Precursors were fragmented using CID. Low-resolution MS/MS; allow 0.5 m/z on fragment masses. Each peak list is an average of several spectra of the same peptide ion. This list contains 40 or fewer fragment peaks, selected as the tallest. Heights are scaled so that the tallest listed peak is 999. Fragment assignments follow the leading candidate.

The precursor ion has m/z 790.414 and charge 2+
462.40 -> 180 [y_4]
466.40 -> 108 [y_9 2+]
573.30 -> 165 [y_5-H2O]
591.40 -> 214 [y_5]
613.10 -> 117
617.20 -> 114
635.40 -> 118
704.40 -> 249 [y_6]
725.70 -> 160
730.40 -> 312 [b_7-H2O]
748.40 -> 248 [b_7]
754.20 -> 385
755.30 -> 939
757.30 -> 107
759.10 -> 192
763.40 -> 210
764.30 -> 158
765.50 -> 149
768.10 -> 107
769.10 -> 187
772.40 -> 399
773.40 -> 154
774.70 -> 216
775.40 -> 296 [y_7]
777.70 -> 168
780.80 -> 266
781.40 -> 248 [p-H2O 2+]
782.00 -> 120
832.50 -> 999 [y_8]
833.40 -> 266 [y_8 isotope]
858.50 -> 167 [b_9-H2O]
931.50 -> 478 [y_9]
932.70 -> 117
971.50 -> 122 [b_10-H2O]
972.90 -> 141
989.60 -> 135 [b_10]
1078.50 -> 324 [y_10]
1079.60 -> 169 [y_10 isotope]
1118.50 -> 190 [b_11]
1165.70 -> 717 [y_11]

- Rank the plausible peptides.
  * ETAISFVGAIETVDK, 99%

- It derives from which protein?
  Conserved oligomeric Golgi complex subunit 6 (cog6, O94677), residues 617 to 631.